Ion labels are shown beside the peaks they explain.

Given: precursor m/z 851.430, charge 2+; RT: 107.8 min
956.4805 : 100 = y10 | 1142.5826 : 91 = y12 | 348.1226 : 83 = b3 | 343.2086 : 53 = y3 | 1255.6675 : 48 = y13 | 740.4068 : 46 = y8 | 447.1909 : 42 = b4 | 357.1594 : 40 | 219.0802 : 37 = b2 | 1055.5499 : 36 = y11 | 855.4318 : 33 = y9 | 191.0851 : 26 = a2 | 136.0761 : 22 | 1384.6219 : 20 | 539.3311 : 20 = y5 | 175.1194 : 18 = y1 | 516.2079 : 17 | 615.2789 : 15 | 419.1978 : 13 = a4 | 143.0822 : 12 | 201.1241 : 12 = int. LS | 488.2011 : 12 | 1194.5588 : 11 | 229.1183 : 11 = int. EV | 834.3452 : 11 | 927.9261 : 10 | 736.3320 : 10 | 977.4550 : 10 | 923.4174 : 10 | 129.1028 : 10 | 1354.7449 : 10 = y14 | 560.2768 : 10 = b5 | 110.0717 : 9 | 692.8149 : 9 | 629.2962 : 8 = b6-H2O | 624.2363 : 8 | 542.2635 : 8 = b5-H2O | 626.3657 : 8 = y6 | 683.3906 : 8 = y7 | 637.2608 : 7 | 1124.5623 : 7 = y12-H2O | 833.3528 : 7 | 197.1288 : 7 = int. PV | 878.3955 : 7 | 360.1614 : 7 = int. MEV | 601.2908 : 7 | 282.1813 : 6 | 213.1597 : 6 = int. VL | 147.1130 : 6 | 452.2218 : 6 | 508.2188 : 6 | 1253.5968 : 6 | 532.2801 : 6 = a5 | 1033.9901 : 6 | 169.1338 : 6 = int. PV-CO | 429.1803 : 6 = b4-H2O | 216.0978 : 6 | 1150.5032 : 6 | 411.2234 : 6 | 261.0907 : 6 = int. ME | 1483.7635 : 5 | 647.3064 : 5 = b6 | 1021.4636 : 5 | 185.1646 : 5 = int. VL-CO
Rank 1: SMEVLSVTDGGSPVPAR, 0.99
Formula: C71H120N20O26S
Theoretical neutral mass: 1700.8403 Da
Matched intensity: 70%
Cleavages seen: 13 of 16
Taxon: Homo sapiens
Order not shown by the fragments: S1-M2, P13-V14, P15-A16

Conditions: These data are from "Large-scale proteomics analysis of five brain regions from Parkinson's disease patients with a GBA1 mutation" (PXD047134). Organism of origin: Homo sapiens. Non-targeted proteomics of post-mortem brain tissue from Parkinson's disease patients with a GBA1 mutation, idiopathic Parkinson's disease patients and matched controls. The study asks how protein levels and pathways differ between these groups across five brain regions. Conditions of this sample: material: brain tissue; clinical group: idiopathic Parkinson's disease. The protease used was trypsin. Measured on Q Exactive HF (HCD).